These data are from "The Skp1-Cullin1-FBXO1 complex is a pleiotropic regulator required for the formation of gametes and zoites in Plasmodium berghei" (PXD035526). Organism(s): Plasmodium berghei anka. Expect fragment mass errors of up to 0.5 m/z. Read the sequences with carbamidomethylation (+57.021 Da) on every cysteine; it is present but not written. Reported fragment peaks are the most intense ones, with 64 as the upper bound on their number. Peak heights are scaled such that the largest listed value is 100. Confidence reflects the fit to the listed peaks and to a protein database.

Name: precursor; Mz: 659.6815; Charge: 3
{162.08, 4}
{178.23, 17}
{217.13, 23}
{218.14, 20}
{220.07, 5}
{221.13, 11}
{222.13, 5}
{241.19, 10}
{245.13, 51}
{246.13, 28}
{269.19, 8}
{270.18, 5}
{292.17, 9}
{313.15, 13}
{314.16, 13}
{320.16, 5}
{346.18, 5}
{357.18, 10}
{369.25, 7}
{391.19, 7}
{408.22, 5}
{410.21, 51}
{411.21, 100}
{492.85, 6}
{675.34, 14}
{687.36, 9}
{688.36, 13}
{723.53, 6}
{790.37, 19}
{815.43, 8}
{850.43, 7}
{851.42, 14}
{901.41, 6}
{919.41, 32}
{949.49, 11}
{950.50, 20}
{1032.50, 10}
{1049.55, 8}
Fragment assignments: -
Candidate: none found